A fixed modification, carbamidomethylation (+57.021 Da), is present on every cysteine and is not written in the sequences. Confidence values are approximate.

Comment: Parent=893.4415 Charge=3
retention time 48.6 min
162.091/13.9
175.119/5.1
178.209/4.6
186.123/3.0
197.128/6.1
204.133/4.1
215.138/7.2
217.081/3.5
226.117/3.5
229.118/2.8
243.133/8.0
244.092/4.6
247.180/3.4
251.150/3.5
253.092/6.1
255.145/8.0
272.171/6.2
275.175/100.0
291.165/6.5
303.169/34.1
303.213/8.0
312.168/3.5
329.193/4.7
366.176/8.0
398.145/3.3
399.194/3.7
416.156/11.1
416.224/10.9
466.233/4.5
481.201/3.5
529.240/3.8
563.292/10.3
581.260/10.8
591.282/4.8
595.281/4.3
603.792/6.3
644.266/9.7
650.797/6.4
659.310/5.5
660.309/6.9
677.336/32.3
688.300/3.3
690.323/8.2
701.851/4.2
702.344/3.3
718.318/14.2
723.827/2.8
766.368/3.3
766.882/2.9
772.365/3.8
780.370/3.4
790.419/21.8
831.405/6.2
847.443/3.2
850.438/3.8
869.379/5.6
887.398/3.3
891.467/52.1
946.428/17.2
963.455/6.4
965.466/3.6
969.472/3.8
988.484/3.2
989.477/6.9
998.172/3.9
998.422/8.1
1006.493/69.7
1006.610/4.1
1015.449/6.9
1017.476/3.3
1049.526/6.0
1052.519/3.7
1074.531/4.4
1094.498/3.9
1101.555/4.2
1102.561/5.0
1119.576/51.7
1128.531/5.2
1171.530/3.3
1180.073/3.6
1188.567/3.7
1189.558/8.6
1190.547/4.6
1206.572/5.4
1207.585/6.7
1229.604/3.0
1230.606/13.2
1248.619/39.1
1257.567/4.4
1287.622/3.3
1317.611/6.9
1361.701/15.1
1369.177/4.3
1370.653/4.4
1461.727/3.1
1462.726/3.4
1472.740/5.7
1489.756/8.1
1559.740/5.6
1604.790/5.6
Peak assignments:
- a1, 162.091
- y1, 175.119
- TI-H2O internal, 197.128
- TI internal, 215.138
- DT internal, 217.081
- LD internal, 229.118
- LE internal, 243.133
- DQ internal, 244.092
- HL internal, 251.150
- DH internal, 253.092
- y2-NH3, 255.145
- y2, 272.171
- a2, 275.175
- b2, 303.169
- y3-NH3, 312.168
- y3, 329.193
- DHL internal, 366.176
- y4-NH3, 399.194
- YDH internal, 416.156
- y4, 416.224
- b3, 466.233
- DHLD internal, 481.201
- LYDH internal, 529.240
- y5, 563.292
- b4, 581.260
- b9 2+, 595.281
- b10-NH3 2+, 650.797
- b10 2+, 659.310
- y6-NH3, 660.309
- y6, 677.336
- a5, 690.323
- b5, 718.318
- b12 2+, 780.370
- y7, 790.419
- b6, 831.405
- y8, 891.467
- b7, 946.428
- y9-H2O, 988.484
- y9, 1006.493
- y18 2+, 1049.526
- b8, 1074.531
- y10-NH3, 1102.561
- y10, 1119.576
- b9-H2O, 1171.530
- y20 2+, 1188.567
- b9, 1189.558
- y11-H2O, 1230.606
- y11, 1248.619
- b10, 1317.611
- y12, 1361.701
- y13-NH3, 1472.740
- y13, 1489.756
- b12, 1559.740
- y14, 1604.790
Proposed peptide: (+26)-YLYDHLDKDQLEIDTINFSGPR
ID confidence: probable, 90%
PTMs: an acetaldehyde adduct on the N-terminus; Monoisotopic mass: 2677.3024 Da; Share of listed intensity explained: 78%; Bond coverage: 20 of 21; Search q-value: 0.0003; From protein: Nicotinate-nucleotide adenylyltransferase (Fjoh_2441, A5FH54); Protein positions: 193-214; Residues the ladder does not order: Y1-L2

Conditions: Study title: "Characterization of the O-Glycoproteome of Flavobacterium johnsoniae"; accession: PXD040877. Derived from Flavobacterium johnsoniae UW101. Sample conditions: strain: UW101; extract: SDS-PAGE gel bands, trypsin digest. Cleaved with trypsin. Instrument of acquisition: Orbitrap Fusion Lumos.